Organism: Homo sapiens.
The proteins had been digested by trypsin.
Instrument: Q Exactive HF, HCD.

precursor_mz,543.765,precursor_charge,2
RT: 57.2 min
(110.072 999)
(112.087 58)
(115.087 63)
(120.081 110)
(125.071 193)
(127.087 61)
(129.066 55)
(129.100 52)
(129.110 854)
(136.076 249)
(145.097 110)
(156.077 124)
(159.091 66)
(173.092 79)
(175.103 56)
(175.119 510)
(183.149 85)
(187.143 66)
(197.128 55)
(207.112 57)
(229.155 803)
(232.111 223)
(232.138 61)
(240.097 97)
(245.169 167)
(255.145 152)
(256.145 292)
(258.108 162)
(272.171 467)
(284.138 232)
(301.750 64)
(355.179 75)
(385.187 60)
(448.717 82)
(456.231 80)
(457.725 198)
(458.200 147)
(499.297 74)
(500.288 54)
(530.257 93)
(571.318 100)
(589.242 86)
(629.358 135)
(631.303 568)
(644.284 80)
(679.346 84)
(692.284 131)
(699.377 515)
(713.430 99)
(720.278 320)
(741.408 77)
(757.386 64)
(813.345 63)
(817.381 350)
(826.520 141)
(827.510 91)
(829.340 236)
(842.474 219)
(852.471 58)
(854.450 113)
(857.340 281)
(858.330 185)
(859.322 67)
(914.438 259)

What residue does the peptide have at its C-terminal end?
Arginine, written R.

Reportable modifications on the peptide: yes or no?
No, there is none to report.

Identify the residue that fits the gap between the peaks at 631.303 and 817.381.
The interval measures 186.078 and matches tryptophan (W), residue mass 186.079.

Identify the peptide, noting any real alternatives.
  ATPWTEEPR [high]

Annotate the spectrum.
175.119 y1, 272.171 y2, 530.257 y4, 631.303 y5, 817.381 y6, 914.438 y7, 457.725 y7++, 173.092 b2, 255.145 y2-NH3, 448.717 y7-H2O++, 145.097 a2, 385.187 int TPW, 112.087 imm(R-NH3), 159.091 imm(W)

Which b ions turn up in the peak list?
b2.

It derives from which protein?
Ciliary neurotrophic factor receptor subunit alpha (CNTFR, P26992), residues 299 to 307.

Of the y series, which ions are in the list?
y1, y2, y4, y5, y6 and y7.